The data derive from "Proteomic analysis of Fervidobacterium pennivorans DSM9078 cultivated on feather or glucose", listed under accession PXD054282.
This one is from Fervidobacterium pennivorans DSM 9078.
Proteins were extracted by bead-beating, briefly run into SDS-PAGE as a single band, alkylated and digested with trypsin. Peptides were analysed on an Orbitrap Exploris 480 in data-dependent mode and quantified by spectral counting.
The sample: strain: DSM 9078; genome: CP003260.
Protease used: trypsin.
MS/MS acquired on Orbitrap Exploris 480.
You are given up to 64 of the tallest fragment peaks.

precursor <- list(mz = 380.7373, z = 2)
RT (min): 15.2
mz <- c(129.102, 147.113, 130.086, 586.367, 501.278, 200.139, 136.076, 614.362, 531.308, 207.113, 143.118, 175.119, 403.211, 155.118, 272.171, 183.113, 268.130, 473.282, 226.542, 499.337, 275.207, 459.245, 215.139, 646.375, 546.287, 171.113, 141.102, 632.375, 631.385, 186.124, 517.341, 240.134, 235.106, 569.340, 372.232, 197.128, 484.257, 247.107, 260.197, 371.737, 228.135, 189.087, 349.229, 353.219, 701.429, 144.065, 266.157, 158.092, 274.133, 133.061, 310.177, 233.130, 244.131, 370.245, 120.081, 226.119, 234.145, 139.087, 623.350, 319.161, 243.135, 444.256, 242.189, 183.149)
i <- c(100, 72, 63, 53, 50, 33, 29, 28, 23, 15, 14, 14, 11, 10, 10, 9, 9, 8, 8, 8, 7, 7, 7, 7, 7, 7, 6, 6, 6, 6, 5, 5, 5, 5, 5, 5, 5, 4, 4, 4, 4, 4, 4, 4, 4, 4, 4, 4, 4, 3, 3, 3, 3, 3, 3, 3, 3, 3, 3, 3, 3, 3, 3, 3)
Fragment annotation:
- 129.10: y1-H2O
- 130.09: y1-NH3
- 147.11: y1
- 242.19: y2-H2O
- 260.20: y2
- 444.26: b4
- 473.28: a5
- 501.28: b5
- 586.37: a6
- 614.36: b6
Possible identities:
1. RLSSGLK - 0.70